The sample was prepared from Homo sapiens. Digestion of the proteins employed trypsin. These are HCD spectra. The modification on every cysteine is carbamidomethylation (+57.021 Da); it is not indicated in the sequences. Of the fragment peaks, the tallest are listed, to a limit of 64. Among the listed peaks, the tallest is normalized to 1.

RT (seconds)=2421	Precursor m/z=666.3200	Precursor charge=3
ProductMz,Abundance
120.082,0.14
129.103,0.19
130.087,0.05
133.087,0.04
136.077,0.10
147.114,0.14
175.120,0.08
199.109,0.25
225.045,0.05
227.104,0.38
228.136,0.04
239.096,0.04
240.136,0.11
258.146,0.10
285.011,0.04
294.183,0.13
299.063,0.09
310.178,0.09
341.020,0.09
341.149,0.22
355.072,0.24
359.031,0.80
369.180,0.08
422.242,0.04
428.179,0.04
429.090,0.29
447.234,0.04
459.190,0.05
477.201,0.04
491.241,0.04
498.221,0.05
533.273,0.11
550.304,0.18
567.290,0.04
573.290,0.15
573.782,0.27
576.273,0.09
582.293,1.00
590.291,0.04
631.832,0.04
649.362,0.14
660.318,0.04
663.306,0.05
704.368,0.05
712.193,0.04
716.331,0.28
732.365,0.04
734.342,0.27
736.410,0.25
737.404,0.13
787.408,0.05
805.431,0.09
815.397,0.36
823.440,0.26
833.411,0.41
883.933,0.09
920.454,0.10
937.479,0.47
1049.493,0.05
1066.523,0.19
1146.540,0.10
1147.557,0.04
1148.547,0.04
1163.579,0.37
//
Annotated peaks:
147.114: y1 +K
294.183: y2 +F
422.242: y3 +Q
550.304: y4 +Q
649.362: y5 +V
736.410: y6 +S
823.440: y7 +S
937.479: y8 +N
1066.523: y9 +E
1163.579: y10 +P
582.293: y10(2+)
631.832: y11(2+) +V
258.146: b2 +EK
663.306: b5 +EEF
734.342: b6 +A
833.411: b7 +V
129.103: y1-H2O
130.087: y1-NH3
533.273: y4-NH3
805.431: y7-H2O
920.454: y8-NH3
1049.493: y9-NH3
1146.540: y10-NH3
573.290: y10-H2O(2+)
573.782: y10-NH3(2+)
732.365: y13-NH3(2+)
240.136: b2-H2O
369.180: b3-H2O
498.221: b4-H2O
716.331: b6-H2O
815.397: b7-H2O
660.318: precursor-NH3(3+)
199.109: internal PE-CO
227.104: internal PE
228.136: internal VQ
341.149: internal PEN
428.179: internal PENS
477.201: internal EEFA
120.082: immonium F
Top candidate: EKEEFAVPENSSVQQFK at M+1
Certainty: strong
Could also be: -
Backbone bonds with an ion: 13 of 16
Measured neutral mass: 1995.938 Da (M+1 peak)
Residues the ladder does not order: E1-K2, E3-F5